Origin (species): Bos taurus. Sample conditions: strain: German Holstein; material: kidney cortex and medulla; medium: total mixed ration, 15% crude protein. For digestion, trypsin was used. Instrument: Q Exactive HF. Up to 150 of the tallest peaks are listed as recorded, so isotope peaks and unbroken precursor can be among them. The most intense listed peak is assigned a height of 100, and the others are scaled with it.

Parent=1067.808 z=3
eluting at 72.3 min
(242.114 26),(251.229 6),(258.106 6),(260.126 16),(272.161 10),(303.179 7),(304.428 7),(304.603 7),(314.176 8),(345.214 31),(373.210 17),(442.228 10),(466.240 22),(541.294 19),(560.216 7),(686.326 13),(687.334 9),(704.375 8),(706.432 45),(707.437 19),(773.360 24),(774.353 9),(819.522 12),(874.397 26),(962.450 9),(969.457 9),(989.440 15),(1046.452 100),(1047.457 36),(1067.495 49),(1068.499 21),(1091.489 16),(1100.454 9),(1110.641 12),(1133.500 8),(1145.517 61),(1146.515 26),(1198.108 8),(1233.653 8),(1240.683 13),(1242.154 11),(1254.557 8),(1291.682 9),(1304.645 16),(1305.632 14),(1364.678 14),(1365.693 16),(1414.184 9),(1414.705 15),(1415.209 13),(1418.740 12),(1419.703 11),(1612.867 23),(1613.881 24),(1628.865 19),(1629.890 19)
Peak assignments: 1046.452: y(9); 1145.517: y(10); 1047.457: y(9) M+1; 1146.515: y(10) M+1; 874.397: y(7); 773.360: y(6); 466.240: y(3); 541.294: b(5); 1091.489: b(9); 989.440: y(8); 686.326: y(5); 442.228: b(4); 962.450: b(8); 687.334: y(5) M+1; 1254.557: b(10); 314.176: b(3); 704.375: b(6); 303.179: y(2)
Putative IDs:
1. AIEQVYEEEYGSSLEDDVVGDTSGYYQR: 99%
Formula: C138H201N33O55
Theoretical neutral mass: 3200.3946 Da
Matched intensity: 42%
Backbone bonds with an ion: 15 of 27
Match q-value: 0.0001
Protein's organism: Bos taurus
Precursor neutral mass: 3200.402 Da